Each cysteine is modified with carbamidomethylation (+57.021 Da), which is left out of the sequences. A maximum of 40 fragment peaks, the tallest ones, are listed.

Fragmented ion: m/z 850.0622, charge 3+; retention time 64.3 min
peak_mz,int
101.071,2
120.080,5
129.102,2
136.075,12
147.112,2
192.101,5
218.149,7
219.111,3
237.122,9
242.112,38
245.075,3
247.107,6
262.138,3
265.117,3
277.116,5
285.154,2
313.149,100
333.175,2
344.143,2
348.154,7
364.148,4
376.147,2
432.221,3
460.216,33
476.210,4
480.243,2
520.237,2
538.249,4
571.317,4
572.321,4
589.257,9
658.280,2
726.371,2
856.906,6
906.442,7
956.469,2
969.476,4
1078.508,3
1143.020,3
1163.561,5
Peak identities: F immonium 120.080, y1-H2O 129.102, Y immonium 136.075, y1 147.112, y2 218.149, a2 237.122, b2-H2O 247.107, b2 265.117, y3 333.175, int. DEV 344.143, b3-H2O 376.147, y4 480.243, y16++ 856.906, y17++ 906.442, y9 969.476, y11 1163.561
Peptide: YTEDEVVSSDFIGHTTSSIFDAK (highly likely)
Theoretical neutral mass: 2547.1653 Da
Mass error: -0.2 ppm
Matched intensity: 24%
Backbone bonds with an ion: 9 of 22
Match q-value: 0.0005
Residues the ladder does not order: Y1-T2, E3-V6, S8-I12, G13-H14, T15-I19

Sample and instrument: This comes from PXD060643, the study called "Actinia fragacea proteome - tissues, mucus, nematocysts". organism=Actinia fragacea. The proteins were cleaved with trypsin. MS/MS acquired on Q Exactive HF.